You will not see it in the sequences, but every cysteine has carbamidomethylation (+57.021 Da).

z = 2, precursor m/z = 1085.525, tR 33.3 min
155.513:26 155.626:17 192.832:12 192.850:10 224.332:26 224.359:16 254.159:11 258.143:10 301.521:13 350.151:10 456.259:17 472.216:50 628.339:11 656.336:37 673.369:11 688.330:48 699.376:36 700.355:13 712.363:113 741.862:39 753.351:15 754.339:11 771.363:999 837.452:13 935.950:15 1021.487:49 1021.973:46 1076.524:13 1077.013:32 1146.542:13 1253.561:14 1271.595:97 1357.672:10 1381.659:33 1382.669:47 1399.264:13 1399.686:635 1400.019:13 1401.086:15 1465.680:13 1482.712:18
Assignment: ALDRAEDPRETLDYSYQK (confidence 0.90)
Molecular formula: C93H144N26O34 | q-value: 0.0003 | Organism: Streptomyces peucetius | Observed mass: 2169.035 Da | Order taken from the database: A1-D3, A5-E6, P8-D13, Y14-K18
Ion assignments: 254.159: int(PR), 258.143: y2-NH3, 456.259: b4, 472.216: int(DRAE), 628.339: a6, 656.336: b6, 688.330: y5, 712.363: int(PRETLD), 741.862: b13^2, 753.351: b7-H2O, 754.339: b7-NH3, 771.363: b7, 935.950: y15^2, 1076.524: p-H2O^2, 1077.013: p-NH3^2, 1382.669: y11-NH3, 1399.686: y11, 1465.680: b13-NH3, 1482.712: b13

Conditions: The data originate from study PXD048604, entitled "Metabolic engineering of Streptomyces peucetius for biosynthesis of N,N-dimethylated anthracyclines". This sample is of Streptomyces peucetius subsp. caesius origin. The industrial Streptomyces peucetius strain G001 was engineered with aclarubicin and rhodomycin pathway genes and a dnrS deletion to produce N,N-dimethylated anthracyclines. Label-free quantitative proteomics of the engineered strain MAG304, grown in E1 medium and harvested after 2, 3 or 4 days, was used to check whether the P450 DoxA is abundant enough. The peptides come from proteins digested with trypsin. MS/MS on Q Exactive HF, fragmentation by HCD.